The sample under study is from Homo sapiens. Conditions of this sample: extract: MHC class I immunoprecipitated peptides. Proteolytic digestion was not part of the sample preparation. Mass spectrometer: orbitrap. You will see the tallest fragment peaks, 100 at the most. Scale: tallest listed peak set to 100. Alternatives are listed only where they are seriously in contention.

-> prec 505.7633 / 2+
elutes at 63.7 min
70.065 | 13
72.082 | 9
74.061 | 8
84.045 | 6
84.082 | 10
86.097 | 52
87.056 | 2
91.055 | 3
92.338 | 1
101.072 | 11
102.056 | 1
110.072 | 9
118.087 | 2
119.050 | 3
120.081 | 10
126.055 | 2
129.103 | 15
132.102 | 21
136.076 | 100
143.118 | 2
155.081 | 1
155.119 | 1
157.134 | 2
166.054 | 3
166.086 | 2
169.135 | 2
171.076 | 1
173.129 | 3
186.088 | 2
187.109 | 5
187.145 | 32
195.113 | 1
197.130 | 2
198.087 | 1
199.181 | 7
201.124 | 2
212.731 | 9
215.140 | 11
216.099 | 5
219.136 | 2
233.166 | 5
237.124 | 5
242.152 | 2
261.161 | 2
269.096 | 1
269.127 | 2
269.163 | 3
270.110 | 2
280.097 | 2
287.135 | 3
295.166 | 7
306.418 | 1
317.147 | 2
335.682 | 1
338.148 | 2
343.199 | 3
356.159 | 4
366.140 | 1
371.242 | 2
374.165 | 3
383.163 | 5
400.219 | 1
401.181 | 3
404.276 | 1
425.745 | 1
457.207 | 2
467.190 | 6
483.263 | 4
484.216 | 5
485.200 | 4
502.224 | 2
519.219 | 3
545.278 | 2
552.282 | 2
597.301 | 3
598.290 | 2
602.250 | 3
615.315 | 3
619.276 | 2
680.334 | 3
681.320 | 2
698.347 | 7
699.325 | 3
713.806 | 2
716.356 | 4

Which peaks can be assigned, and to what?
{"a1": 74.06, "imm. Q-NH3": 84.05, "imm. L/I": 86.10, "imm. N": 87.06, "imm. Q": 101.07, "y1": 132.10, "imm. Y": 136.08, "internal QG": 186.09, "a2": 187.15, "b2-H2O": 197.13, "internal TN-H2O": 198.09, "b2": 215.14, "internal TN": 216.10, "internal LQ": 242.15, "internal QGT-H2O": 269.13, "internal QGT": 287.14, "y2": 295.17, "internal TNT": 317.15, "b3": 343.20, "b4": 400.22, "internal QGTN": 401.18, "b5-H2O": 483.26, "b6-H2O": 597.30, "b6-NH3": 598.29, "b6": 615.32, "b7-H2O": 698.35, "b7-NH3": 699.33, "b7": 716.36}

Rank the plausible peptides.
TLQGTNTYL (very strong)

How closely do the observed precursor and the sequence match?
Calculated m/z: 505.7613; error: +4.0 ppm.

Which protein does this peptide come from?
Endoribonuclease LACTB2 (LACTB2, Q53H82), residues 27 to 35.

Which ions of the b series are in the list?
b2, b3, b4, b6 and b7.